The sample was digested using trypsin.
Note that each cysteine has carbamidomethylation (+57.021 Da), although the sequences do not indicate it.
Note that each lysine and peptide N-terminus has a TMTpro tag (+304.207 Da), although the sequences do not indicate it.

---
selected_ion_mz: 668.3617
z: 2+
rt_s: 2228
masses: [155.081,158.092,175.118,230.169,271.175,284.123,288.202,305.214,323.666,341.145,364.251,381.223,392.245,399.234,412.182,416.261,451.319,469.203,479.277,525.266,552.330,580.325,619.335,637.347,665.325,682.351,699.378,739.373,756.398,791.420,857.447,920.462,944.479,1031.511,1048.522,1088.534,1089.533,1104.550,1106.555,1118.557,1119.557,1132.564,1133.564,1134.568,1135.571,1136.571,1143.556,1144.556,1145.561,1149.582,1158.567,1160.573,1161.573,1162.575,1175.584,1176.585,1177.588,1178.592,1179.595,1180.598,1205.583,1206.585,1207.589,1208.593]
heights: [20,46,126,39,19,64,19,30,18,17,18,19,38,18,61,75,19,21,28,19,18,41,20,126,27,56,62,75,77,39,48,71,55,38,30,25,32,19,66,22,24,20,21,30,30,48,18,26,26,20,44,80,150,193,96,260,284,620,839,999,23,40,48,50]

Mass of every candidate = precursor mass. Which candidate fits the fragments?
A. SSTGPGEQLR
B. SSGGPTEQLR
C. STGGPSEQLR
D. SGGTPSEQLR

Candidate A, SSTGPGEQLR.

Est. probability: 0.99
Ion assignments: 175.118 y1 | 637.347 b4 | 756.398 y7 | 739.373 y7-17 | 416.261 y3 | 920.462 b7 | 284.123 internal PGE | 699.378 y6 | 412.182 internal PGEQ | 682.351 y6-17 | 944.479 y9 | 857.447 y8 | 158.092 y1-17 | 580.325 b3 | 791.420 b6 | 392.245 b1 | 305.214 cleaved tag | 1048.522 b8 | 479.277 b2 | 619.335 b4-18 | 525.266 internal PGEQL | 271.175 y2-17 | 288.202 y2 | 399.234 y3-17 | 552.330 a3 | 364.251 a1 | 341.145 internal GPGE